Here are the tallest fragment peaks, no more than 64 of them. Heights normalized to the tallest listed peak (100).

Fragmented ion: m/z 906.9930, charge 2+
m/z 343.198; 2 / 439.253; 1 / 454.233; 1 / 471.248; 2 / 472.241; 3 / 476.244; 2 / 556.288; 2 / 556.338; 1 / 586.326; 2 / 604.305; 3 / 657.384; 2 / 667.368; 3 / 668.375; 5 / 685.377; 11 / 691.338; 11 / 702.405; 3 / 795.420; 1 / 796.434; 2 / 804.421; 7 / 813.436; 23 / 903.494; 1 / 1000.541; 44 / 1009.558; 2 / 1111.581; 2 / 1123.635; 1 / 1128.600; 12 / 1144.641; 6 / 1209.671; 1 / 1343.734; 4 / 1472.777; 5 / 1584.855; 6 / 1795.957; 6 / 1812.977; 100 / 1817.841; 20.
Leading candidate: EVLEK[hydroxyisobutyryl]QPVLSQTEAR
Estimated confidence: fairly high, 90%
Close rivals: -
Modifications: hydroxyisobutyrylation on K5 | Chemical formula: C78H133N21O28 | Matched intensity: 82% | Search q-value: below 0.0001 | Residues whose order the peaks leave open: E1-V2, L3-E4, T12-R15
What each peak is: 343.198 -> internal-K[hydroxyisobutyryl]Q, 454.233 -> internal-EK[hydroxyisobutyryl]Q-H2O, 471.248 -> b4, 472.241 -> internal-EK[hydroxyisobutyryl]Q, 476.244 -> y4, 556.288 -> y10-NH3 2+, 556.338 -> internal-VLEK[hydroxyisobutyryl], 604.305 -> y5, 657.384 -> a5, 667.368 -> b5-H2O, 685.377 -> b5, 691.338 -> y6, 795.420 -> b6-H2O, 804.421 -> y7, 813.436 -> b6, 903.494 -> y8, 1000.541 -> y9, 1009.558 -> b8, 1111.581 -> y10-NH3, 1128.600 -> y10, 1209.671 -> b10, 1584.855 -> y13, 1812.977 -> prec

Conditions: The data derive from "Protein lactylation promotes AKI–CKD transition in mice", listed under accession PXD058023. The sample was prepared from Mus musculus. Sample details: material: kidney. The protein sample was treated with trypsin for digestion. Source instrument: timsTOF Pro. Fragment peaks have been charge-reduced to 1+ wherever their charge could be determined.